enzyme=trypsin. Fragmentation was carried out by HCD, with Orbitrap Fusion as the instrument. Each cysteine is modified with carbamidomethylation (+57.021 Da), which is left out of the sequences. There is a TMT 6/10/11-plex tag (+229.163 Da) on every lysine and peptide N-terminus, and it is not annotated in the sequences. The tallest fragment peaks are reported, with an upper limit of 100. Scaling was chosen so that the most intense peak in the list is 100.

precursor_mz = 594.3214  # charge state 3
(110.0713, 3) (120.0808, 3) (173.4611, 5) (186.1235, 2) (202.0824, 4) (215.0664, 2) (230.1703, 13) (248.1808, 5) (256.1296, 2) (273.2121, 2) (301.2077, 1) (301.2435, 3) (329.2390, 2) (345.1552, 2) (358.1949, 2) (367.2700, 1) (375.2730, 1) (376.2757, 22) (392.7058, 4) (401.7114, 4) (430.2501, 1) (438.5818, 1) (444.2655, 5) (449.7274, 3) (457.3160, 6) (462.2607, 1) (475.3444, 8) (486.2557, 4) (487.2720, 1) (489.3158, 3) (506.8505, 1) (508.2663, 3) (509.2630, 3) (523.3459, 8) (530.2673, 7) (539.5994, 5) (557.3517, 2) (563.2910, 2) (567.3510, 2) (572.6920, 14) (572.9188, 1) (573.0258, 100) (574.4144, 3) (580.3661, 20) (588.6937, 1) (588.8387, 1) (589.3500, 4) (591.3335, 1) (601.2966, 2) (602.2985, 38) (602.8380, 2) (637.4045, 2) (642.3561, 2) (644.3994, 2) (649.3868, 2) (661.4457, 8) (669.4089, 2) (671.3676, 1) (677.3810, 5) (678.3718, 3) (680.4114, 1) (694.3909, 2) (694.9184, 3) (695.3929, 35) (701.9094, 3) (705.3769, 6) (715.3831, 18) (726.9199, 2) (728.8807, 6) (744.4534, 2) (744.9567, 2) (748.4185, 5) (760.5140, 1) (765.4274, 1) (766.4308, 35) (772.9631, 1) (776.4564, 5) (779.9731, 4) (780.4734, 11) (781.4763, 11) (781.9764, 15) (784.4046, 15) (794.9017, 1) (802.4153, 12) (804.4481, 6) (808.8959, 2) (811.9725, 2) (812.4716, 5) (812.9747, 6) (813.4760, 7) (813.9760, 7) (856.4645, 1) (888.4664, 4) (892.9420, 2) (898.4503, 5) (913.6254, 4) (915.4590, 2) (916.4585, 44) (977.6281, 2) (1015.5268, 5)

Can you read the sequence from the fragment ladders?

Precursor m/z 594.3214, charge 3+, neutral mass 1779.942 Da.

y ions, from the C-terminus, starting at water plus a proton (19.018):
y1 376.2757: +357.2579 = K(+229.16)
y2 523.3459: +147.0702 = F
y3 580.3661: +57.0202 = G
y4 695.3929: +115.0268 = a gap consistent with D
y5 766.4308: +71.0379 = A
From the end of the y ladder to the whole peptide (MH+): 1014.52 = a stretch that the mass alone does not identify

The b series goes from the N-terminus, and its starting value is a proton (1.007):
b1 301.2077: +300.2004 = A with the terminal +229.16
b2 430.2501: +129.0424 = E
b3 487.2720: +57.0219 = G
b4 602.2985: +115.0265 = D
b5 715.3831: +113.0846 = L/I
b6 802.4153: +87.0322 = S
b7 916.4585: +114.0432 = N
b8 1015.5268: +99.0683 = V

From these steps alone: AEGDLSNVA[115.0268]GFK. L is written for L/I.

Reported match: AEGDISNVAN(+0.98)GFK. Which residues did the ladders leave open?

115.0268 Da is N(+0.98), whose residues add up to 115.027.
Whole peptide: calculated 1779.941 Da, measured 1779.942.

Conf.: high
Marked peaks:
120.08 immonium F
202.08 SN internal
230.17 cleaved tag
273.21 a(1)
301.21 b(1)
376.28 y(1)
430.25 b(2)
487.27 b(3)
523.35 y(2)
580.37 y(3)
602.30 b(4)
677.38 y(4)-H2O
678.37 y(4)-NH3
695.39 y(4)
715.38 b(5)
766.43 y(5)
784.40 b(6)-H2O
802.42 b(6)
888.47 a(7)
898.45 b(7)-H2O
916.46 b(7)
1015.53 b(8)